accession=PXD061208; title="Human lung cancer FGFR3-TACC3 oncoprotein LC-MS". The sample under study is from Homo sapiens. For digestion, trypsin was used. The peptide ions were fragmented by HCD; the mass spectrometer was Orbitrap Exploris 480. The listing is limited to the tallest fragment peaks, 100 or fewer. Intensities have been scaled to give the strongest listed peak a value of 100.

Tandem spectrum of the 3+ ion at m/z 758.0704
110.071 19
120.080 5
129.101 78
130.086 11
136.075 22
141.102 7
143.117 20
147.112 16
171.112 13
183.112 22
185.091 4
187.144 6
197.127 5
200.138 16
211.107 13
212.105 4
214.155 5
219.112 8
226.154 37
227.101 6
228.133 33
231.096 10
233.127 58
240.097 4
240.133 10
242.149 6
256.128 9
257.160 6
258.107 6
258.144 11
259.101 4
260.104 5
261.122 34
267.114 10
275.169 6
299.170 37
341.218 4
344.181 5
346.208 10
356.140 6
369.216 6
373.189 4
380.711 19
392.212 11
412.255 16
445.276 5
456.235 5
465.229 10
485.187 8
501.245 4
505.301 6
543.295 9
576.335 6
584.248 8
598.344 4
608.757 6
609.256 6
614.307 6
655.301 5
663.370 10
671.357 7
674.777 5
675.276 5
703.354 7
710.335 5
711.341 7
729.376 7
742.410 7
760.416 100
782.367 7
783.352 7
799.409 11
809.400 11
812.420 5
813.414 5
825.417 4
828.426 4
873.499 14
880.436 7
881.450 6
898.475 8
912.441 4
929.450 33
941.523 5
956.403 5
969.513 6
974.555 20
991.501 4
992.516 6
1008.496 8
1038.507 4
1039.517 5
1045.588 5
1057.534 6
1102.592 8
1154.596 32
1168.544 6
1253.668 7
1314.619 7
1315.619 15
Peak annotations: y1 +K (147.112), y4 +SAS (392.212), y5 +L (505.301), y6 +A (576.335), y7 +S (663.370), y8 +P (760.416), y8(2+) (380.711), y9 +L (873.499), y10 +T (974.555), y11 +A (1045.588), y12 +G (1102.592), b2 +AV (171.112), b3 +Q (299.170), b4 +L (412.255), b5 +M (543.295), b6 +Q (671.357), b7 +Q (799.409), b8 +V (898.475), b9 +A (969.513), y1-H2O (129.101), y1-NH3 (130.086), y8-H2O (742.410), b8-NH3 (881.450), b10-NH3 (1039.517), a2 (143.117), a9 (941.523), int. VAS-H2O (240.133), int. PSA (256.128), int. VAS (258.144), int. SNG (259.101), int. VQL (341.218), int. QLM (373.189), int. QLMQ (501.245)
Sequence: AVQLMQQVASNGATLPSALSASK
Posterior probability: 90%
Modified residues: none | Precursor error: +0.0 ppm | Backbone bonds with an ion: 18 of 22 | Source protein: BAR/IMD domain-containing adapter protein 2 (BAIAP2, Q9UQB8) | Protein positions: 240-262 | Observed mass: 2271.189 Da